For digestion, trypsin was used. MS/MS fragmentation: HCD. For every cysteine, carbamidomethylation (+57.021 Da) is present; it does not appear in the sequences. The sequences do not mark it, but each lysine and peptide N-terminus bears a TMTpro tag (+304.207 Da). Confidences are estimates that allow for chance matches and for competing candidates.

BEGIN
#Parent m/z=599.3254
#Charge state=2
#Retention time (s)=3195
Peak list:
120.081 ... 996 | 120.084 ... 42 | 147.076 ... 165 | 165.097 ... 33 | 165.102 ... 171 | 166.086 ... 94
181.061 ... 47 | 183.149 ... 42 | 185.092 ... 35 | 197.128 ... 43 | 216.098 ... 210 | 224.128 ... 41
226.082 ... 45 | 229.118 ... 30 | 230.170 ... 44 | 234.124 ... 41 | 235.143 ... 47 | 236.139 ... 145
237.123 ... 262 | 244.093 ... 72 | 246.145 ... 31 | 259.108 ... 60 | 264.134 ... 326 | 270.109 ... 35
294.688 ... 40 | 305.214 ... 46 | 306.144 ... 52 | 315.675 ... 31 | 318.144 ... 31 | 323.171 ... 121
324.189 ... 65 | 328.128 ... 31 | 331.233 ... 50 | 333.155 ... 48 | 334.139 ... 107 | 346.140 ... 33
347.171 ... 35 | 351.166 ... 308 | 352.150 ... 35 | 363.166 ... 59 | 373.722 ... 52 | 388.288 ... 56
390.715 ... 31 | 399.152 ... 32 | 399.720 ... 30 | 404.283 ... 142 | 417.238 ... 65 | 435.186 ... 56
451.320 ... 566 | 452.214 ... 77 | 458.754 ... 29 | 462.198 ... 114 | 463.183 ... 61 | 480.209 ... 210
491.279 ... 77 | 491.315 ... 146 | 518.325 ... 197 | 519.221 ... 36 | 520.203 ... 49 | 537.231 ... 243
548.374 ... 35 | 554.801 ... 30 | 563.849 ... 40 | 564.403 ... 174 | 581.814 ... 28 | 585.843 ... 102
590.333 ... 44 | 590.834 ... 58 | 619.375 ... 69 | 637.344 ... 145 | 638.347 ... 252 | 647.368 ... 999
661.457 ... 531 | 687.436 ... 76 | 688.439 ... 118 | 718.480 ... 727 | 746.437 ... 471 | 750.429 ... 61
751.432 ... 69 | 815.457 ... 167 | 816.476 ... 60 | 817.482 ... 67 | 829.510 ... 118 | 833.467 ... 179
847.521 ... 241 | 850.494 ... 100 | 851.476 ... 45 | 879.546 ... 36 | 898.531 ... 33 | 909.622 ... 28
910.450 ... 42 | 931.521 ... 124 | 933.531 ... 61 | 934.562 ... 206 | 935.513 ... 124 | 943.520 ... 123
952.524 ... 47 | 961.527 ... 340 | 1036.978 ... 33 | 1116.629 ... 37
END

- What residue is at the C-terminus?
  Alanine [A].

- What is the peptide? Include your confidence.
  VNEVSQFA
Chance of being right: 98%

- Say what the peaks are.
  647.368 (b3), 120.081 (imm. F), 746.437 (b4), 961.527 (b6), 237.123 (y2), 518.325 (b2), 833.467 (b5), 815.457 (b5-H2O), 404.283 (b1), 943.520 (b6-H2O), 452.214 (y4), 619.375 (a3), 933.531 (a6), 363.166 (int SQF), 435.186 (y4-NH3), 305.214 (intact tag), 347.171 (y3-H2O)